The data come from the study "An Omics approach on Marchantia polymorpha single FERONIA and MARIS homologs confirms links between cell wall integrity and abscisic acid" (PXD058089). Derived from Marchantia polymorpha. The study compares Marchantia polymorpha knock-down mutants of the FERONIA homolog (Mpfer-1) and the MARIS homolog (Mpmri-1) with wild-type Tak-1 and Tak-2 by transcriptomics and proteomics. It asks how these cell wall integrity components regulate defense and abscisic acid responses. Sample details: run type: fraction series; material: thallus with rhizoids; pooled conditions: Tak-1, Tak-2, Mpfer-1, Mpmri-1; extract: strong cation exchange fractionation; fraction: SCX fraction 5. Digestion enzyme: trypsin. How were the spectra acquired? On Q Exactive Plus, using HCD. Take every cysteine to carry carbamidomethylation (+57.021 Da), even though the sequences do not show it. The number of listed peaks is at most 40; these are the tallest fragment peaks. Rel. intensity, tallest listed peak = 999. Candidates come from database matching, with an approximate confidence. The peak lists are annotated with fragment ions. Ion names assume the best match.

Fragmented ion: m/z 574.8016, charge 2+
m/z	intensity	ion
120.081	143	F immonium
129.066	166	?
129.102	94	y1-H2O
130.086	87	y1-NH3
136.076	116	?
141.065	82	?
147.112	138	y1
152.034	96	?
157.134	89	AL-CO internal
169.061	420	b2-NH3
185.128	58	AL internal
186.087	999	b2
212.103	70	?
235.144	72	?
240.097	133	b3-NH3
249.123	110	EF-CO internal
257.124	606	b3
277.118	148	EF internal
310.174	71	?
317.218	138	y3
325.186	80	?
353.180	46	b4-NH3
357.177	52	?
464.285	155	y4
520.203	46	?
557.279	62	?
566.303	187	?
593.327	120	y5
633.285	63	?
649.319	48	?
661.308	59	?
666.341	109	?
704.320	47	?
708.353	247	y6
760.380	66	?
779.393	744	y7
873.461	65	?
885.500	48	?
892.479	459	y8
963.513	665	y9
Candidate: GQALADEFGIK (prob. 99%)
PTMs: none; Molecular formula: C51H81N13O17; Calculated monoisotopic mass: 1147.5873 Da; Error: +1.1 ppm; Share of listed intensity explained: 78%; Bond coverage: 8 of 10; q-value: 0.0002; From protein: Uncharacterized protein (AXG93_2997s1090, A0A176VSB4); Position in protein: 144-154; Species: Marchantia polymorpha; Order not shown by the fragments: G1-Q2, G9-I10